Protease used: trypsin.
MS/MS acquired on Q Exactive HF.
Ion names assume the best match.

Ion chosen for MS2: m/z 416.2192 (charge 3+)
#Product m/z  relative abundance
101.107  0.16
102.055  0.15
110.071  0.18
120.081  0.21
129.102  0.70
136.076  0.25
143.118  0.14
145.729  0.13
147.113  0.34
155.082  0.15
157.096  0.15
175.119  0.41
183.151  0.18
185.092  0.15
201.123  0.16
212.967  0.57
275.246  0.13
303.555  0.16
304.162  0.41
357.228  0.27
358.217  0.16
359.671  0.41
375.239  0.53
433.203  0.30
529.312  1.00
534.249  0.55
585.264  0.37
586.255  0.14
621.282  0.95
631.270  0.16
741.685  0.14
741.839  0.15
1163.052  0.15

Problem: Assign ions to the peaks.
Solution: 175.12 [y1+] | 304.16 [y2+] | 433.20 [y3+] | 534.25 [y4+] | 621.28 [y5+] | 359.67 [y6++] | 375.24 [b3+] | 529.31 [b5+] | 357.23 [b3-H2O+] | 101.11 [a1+] | 155.08 [PG internal] | 157.10 [PS-CO internal] | 185.09 [PS internal] | 102.06 [immonium E] | 120.08 [immonium F]

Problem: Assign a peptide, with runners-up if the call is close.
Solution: {"KFVPGPSTEER": "99%"}

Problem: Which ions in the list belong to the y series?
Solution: y1, y2, y3, y4, y5 and y6.